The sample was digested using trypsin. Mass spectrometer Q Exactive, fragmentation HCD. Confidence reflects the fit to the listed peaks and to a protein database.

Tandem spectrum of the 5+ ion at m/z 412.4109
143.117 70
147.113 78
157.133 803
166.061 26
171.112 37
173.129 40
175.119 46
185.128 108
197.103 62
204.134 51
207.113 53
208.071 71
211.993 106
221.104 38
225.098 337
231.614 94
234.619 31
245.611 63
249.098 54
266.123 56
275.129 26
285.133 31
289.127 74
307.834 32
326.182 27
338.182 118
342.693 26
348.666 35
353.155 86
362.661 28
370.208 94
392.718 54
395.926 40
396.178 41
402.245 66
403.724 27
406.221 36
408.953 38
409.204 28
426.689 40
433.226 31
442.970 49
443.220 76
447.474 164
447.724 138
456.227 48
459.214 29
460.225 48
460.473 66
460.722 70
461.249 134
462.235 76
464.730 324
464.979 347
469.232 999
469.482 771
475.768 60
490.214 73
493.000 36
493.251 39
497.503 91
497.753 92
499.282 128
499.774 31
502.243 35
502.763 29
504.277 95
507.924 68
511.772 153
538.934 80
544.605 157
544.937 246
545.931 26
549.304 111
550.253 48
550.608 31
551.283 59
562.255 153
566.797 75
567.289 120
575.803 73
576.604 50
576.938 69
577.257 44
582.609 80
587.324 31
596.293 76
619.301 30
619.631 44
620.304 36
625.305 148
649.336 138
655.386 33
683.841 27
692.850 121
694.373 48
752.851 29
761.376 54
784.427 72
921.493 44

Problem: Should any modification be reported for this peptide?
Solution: None.

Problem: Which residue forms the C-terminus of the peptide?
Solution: That is lysine (K).

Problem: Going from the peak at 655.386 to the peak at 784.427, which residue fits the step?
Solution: The gap amounts to 129.041; the matching residue is glutamate (E) at residue mass 129.043.

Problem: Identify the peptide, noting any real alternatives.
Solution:
* AISHQHSFQTHERPPTGK: almost certain

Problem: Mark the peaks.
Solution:
m/z 147.113: y1
m/z 157.133: a2
m/z 185.128: b2
m/z 204.134: y2
m/z 307.834: y8³⁺
m/z 338.182: int(ISH)
m/z 353.155: int(SHQ)
m/z 392.718: y7²⁺
m/z 433.226: y11³⁺
m/z 461.249: y8²⁺
m/z 462.235: y12³⁺
m/z 490.214: int(SHQH)
m/z 499.282: y5
m/z 502.763: y9-H2O²⁺
m/z 507.924: y13³⁺
m/z 511.772: y9²⁺
m/z 550.608: y14³⁺
m/z 566.797: y10-H2O²⁺
m/z 567.289: y10-NH3²⁺
m/z 575.803: y10²⁺
m/z 596.293: y15³⁺
m/z 625.305: y16³⁺
m/z 649.336: y11²⁺
m/z 655.386: y6
m/z 683.841: y12-H2O²⁺
m/z 692.850: y12²⁺
m/z 761.376: b7
m/z 784.427: y7
m/z 921.493: y8

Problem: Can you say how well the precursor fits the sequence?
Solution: Computed m/z 412.4111, giving -0.5 ppm error.

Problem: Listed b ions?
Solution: b2 and b7.

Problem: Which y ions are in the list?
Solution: y1, y2, y5, y6, y7, y8, y9, y10, y11, y12, y13, y14, y15 and y16.

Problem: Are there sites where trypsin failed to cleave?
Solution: Missed cleavages: none.